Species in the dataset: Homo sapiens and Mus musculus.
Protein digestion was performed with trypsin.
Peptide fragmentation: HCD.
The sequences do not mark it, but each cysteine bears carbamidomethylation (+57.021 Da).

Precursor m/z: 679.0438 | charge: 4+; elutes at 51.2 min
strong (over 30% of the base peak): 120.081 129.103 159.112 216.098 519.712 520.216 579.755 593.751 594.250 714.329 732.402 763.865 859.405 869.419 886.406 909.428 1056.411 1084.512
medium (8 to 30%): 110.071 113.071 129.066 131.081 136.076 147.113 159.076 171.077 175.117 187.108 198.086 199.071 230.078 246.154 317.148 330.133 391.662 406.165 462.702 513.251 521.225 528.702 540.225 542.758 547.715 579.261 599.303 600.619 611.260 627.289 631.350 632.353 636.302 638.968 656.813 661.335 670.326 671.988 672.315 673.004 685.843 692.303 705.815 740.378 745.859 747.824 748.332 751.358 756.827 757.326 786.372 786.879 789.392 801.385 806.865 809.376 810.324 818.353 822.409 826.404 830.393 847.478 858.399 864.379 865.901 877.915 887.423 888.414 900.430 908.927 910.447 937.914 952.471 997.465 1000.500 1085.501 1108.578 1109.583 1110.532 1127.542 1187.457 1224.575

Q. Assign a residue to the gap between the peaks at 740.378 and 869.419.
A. Gap of 129.041 observed, consistent with residue mass 129.043 for glutamate (E).

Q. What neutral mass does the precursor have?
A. Multiplying (m/z − 1.00728) by 4 gives a neutral mass of 2712.146 Da.

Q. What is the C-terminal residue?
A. Arginine, symbol R.

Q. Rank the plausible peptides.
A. {"AMAHEASENDMVDDISQELNHNSR": "secure, 99%"}

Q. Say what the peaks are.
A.
| m/z | ion |
|---|---|
| 110.071 | immonium H |
| 175.117 | y1 |
| 513.251 | y4 |
| 528.702 | b10++ |
| 540.225 | b5 |
| 542.758 | y9++ |
| 599.303 | y10++ |
| 611.260 | b6 |
| 627.289 | y5 |
| 656.813 | y11++ |
| 705.815 | y12-NH3++ |
| 714.329 | y12++ |
| 740.378 | y6 |
| 763.865 | y13++ |
| 869.419 | y7 |
| 997.465 | y8 |
| 1056.411 | b10 |
| 1084.512 | y9 |
| 1187.457 | b11 |